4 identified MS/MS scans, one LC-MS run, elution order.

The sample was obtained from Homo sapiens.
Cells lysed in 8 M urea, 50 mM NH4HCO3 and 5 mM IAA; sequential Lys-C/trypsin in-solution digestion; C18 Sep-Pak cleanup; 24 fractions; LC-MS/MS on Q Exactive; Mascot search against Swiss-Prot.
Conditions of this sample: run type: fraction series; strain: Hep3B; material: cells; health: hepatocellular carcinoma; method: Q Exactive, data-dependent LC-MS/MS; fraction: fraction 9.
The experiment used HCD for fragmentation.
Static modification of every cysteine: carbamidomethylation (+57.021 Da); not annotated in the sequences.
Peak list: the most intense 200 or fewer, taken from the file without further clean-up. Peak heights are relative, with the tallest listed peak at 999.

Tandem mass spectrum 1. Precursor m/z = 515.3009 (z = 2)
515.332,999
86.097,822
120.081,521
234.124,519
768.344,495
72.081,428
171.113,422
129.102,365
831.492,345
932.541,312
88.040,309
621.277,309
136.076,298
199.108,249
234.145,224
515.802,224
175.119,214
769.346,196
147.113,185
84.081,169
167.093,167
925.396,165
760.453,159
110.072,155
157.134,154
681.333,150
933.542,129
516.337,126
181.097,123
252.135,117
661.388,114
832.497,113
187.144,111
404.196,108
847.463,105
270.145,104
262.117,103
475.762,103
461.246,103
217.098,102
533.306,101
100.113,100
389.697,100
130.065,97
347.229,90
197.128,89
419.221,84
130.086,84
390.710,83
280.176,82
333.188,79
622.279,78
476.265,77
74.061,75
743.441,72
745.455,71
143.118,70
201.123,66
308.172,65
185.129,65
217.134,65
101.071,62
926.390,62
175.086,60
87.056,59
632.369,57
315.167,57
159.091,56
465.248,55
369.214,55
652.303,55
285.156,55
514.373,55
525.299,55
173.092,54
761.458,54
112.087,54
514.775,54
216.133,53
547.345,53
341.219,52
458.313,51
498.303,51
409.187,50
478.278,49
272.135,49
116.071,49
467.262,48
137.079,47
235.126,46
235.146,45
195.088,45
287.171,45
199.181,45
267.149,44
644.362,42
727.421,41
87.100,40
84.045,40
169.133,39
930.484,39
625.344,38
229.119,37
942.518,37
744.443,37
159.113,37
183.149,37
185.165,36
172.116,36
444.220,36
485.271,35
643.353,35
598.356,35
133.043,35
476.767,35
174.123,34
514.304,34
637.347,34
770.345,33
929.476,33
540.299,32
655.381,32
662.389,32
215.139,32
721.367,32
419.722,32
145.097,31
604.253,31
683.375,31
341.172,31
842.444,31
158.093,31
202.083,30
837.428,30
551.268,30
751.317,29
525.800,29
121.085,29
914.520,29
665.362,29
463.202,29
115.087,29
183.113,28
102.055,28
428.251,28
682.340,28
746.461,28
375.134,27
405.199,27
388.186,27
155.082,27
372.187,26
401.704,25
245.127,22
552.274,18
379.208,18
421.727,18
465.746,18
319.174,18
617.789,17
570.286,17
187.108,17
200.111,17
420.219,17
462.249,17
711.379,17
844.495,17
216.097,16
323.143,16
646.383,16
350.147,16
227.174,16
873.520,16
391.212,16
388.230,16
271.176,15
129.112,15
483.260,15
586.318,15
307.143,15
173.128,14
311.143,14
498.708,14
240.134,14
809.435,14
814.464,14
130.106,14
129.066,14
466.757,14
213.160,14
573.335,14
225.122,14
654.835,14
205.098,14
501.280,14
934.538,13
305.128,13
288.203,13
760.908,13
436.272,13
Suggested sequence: PTAVNSLISK (very strong)
Chemical formula: C45H80N12O15 | Precursor error: +0.6 ppm | Intensity explained: 34%
Assigned peaks:
147.113 y1 +K
234.145 y2 +S
347.229 y3 +I
547.345 y5 +SL
661.388 y6 +N
760.453 y7 +V
831.492 y8 +A
932.541 y9 +T
199.108 b2 +PT
270.145 b3 +A
369.214 b4 +V
483.260 b5 +N
570.286 b6 +S
683.375 b7 +L
129.102 y1-H2O
130.086 y1-NH3
216.133 y2-H2O
644.362 y6-NH3
814.464 y8-NH3
181.097 b2-H2O
252.135 b3-H2O
465.248 b5-H2O
665.362 b7-H2O
171.113 a2
341.219 a4
655.381 a7
285.156 internal AVN
315.167 internal NSL
372.187 internal AVNS
428.251 internal NSLI
72.081 imm V
74.061 imm T
84.081 imm K-NH3
86.097 imm L/I
87.056 imm N
87.100 imm L/I M+1
172.116 a2 M+1
200.111 b2 M+1
662.389 y6 M+1
761.458 y7 M+1
832.497 y8 M+1
933.542 y9 M+1
934.538 y9 M+2

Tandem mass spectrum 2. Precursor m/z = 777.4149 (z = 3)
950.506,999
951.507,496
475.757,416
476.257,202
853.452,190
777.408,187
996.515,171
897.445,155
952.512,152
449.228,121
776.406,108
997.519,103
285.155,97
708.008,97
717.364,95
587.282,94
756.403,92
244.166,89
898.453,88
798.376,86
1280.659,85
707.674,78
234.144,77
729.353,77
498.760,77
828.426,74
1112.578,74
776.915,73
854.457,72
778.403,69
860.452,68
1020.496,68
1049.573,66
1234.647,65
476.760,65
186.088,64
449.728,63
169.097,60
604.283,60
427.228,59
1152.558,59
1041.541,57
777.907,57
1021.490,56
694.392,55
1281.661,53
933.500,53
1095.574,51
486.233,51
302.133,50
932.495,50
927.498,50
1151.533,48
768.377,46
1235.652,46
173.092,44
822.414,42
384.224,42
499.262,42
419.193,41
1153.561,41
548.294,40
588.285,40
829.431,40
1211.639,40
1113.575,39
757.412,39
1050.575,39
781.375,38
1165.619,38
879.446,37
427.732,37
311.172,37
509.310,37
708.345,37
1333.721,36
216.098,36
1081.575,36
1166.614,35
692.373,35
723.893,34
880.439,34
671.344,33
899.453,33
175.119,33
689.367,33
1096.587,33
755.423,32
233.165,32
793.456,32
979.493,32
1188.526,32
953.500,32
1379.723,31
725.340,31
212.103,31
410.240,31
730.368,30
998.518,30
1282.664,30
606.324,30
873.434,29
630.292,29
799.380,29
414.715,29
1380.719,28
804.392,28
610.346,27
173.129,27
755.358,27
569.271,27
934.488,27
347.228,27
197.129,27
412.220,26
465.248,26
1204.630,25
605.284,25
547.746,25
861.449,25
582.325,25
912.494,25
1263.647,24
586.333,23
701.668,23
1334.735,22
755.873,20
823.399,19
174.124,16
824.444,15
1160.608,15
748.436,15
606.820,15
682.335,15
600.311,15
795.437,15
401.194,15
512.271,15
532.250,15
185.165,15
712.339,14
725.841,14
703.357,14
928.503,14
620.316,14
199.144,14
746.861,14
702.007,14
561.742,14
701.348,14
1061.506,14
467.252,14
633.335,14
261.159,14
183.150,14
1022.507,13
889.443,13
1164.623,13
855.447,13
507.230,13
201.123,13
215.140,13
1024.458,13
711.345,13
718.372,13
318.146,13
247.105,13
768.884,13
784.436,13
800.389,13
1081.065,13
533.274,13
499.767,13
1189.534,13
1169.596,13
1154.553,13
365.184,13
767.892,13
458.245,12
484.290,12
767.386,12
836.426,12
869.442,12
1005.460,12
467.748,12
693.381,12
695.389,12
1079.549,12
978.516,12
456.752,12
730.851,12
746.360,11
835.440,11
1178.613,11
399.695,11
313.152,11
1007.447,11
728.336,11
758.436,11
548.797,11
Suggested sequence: PAPGYTPNVVVGQVPPGTNHISK picked at isotope +1 (strong)
Chemical formula: C105H165N29O31 | Intensity explained: 57%
Assigned peaks:
234.144 y2 +SK
347.228 y3 +I
484.290 y4 +H
756.403 y7 +GTN
853.452 y8 +P
427.228 y8++
950.506 y9 +P
475.757 y9++
1049.573 y10 +V
1234.647 y12 +GQ
1333.721 y13 +V
1081.065 y21++
169.097 b2 +PA
486.233 b5 +PGY
587.282 b6 +T
798.376 b8 +PN
897.445 b9 +V
996.515 b10 +V
1095.574 b11 +V
1280.659 b13 +GQ
1379.723 b14 +V
835.440 y8-H2O
836.426 y8-NH3
932.495 y9-H2O
1160.608 y11-NH3
569.271 b6-H2O
979.493 b10-NH3
1263.647 b13-NH3
173.129 internal IS-CO
186.088 internal GQ
197.129 internal VP
199.144 internal VV
201.123 internal IS
212.103 internal PN
216.098 internal TN
285.155 internal VGQ
311.172 internal PNV
313.152 internal TPN
318.146 internal PGY
384.224 internal VVGQ
410.240 internal PNVV
412.220 internal TPNV
419.193 internal PGYT
507.230 internal PGTNH
509.310 internal PNVVV
604.283 internal PPGTNH
620.316 internal PGTNHI
427.732 y8++ M+1
476.257 y9++ M+1
476.760 y9++ M+2
588.285 b6 M+1
605.284 internal PPGTNH M+1
757.412 y7 M+1
799.380 b8 M+1
800.389 b8 M+2
854.457 y8 M+1
898.453 b9 M+1
899.453 b9 M+2
933.500 y9-H2O M+1
951.507 y9 M+1
952.512 y9 M+2
997.519 b10 M+1
998.518 b10 M+2
1050.575 y10 M+1
1081.575 y21++ M+1
1096.587 b11 M+1
1235.652 y12 M+1
1281.661 b13 M+1
1282.664 b13 M+2
1334.735 y13 M+1
1380.719 b14 M+1

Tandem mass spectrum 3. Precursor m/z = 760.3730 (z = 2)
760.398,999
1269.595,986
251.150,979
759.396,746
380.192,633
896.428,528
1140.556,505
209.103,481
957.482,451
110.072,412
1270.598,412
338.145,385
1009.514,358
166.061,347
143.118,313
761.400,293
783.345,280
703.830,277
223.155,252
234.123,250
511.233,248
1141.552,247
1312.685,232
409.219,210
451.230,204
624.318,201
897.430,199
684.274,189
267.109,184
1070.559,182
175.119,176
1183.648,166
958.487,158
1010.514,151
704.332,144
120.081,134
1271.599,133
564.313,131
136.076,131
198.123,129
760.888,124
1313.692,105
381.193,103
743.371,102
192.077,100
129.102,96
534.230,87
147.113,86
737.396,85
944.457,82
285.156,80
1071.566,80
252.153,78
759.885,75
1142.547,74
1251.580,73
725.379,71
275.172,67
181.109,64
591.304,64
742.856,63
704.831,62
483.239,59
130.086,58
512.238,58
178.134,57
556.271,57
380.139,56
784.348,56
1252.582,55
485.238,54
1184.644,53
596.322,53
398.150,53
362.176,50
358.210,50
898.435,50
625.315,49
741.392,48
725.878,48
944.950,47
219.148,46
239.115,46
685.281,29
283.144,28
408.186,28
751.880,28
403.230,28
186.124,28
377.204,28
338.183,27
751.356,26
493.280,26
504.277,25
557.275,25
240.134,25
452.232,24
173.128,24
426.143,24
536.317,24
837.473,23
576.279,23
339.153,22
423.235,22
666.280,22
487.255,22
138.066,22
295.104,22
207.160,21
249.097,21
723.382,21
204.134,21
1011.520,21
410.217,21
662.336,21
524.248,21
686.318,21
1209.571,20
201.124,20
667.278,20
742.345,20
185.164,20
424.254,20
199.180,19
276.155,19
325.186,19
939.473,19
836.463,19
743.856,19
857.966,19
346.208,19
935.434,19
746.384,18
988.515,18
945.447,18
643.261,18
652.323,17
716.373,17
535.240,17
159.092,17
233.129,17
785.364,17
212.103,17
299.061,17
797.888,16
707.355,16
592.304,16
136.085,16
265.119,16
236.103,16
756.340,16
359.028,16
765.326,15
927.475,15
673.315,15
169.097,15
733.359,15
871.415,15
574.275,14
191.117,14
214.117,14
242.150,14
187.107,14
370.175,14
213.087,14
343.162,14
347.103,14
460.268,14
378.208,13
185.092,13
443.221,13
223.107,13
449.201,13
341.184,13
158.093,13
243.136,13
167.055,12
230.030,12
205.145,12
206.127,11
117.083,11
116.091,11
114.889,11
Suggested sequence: LHEMILVCDAYR (very strong)
Chemical formula: C66H106N18O19S2 | Precursor error: -0.6 ppm | Intensity explained: 50%
Assigned peaks:
175.119 y1 +R
338.183 y2 +Y
409.219 y3 +A
524.248 y4 +D
684.274 y5 +C
783.345 y6 +V
896.428 y7 +L
1009.514 y8 +I
1140.556 y9 +M
1269.595 y10 +E
703.830 y11++ +H
251.150 b2 +LH
380.192 b3 +E
511.233 b4 +M
624.318 b5 +I
737.396 b6 +L
836.463 b7 +V
556.271 b9++ +CD
673.315 b11++ +AY
158.093 y1-NH3
1251.580 y10-H2O
223.155 a2
483.239 a4
596.322 a5
239.115 internal HE-CO
249.097 internal HE-H2O
267.109 internal HE
347.103 internal CDA
380.139 internal HEM-H2O
398.150 internal HEM
487.255 internal EMIL
110.072 imm H
136.076 imm Y
252.153 b2 M+1
381.193 b3 M+1
512.238 b4 M+1
685.281 y5 M+1
704.332 y11++ M+1
704.831 y11++ M+2
784.348 y6 M+1
897.430 y7 M+1
898.435 y7 M+2
1010.514 y8 M+1
1011.520 y8 M+2
1141.552 y9 M+1
1142.547 y9 M+2
1252.582 y10-H2O M+1
1270.598 y10 M+1
1271.599 y10 M+2

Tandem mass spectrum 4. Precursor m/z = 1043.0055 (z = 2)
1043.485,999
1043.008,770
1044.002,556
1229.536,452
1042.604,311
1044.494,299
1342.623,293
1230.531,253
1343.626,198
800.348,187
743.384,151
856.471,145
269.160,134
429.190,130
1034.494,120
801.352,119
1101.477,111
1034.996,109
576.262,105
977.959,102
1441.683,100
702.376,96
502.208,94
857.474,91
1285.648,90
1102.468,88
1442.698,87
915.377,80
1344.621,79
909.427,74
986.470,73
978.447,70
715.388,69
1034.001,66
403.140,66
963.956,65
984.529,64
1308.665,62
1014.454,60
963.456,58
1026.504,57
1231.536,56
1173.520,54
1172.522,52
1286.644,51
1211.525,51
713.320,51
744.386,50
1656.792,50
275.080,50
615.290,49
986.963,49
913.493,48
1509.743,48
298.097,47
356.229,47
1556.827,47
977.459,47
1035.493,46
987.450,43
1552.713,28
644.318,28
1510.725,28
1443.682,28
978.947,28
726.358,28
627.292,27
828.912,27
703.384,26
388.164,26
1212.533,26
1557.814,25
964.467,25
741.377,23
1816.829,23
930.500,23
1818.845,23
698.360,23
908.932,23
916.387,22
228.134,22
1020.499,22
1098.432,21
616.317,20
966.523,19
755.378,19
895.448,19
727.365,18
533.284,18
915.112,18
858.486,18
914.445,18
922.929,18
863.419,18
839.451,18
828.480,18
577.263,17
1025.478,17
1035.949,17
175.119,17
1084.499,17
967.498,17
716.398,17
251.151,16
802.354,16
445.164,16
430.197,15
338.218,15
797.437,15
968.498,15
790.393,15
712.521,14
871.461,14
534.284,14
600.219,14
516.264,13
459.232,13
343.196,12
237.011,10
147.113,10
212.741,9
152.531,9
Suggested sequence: KLNCQVIGASVDSHFCHL (very strong)
Chemical formula: C89H141N27O27S2 | Precursor error: +1.6 ppm | Intensity explained: 60%
Assigned peaks:
269.160 y2 +HL
429.190 y3 +C
576.262 y4 +F
713.320 y5 +H
800.348 y6 +S
915.377 y7 +D
1014.454 y8 +V
1101.477 y9 +S
1172.522 y10 +A
1229.536 y11 +G
1342.623 y12 +I
1441.683 y13 +V
356.229 b3 +KLN
516.264 b4 +C
644.318 b5 +Q
743.384 b6 +V
856.471 b7 +I
913.493 b8 +G
984.529 b9 +A
1285.648 b12 +SVD
1509.743 b14 +SH
755.378 b14++
1656.792 b15 +F
828.912 b15++
1816.829 b16 +C
908.932 b16++
977.459 b17++ +H
251.151 y2-H2O
1211.525 y11-H2O
1552.713 y14-NH3
338.218 b3-H2O
627.292 b5-NH3
726.358 b6-NH3
839.451 b7-NH3
966.523 b9-H2O
967.498 b9-NH3
715.388 a6
828.480 a7
1034.001 precursor-H2O++
1034.494 precursor-NH3++
1043.008 precursor++
228.134 internal LN
275.080 internal NC
298.097 internal CH
388.164 internal LNC
403.140 internal NCQ
445.164 internal HFC
502.208 internal NCQV
430.197 y3 M+1
577.263 y4 M+1
727.365 b6-NH3 M+1
744.386 b6 M+1
801.352 y6 M+1
802.354 y6 M+2
857.474 b7 M+1
916.387 y7 M+1
968.498 b9-NH3 M+1
977.959 b17++ M+1
1034.996 precursor-NH3++ M+1
1035.493 precursor-NH3++ M+2
1173.520 y10 M+1
1212.533 y11-H2O M+1
1230.531 y11 M+1
1231.536 y11 M+2
1286.644 b12 M+1
1343.626 y12 M+1
1344.621 y12 M+2
1442.698 y13 M+1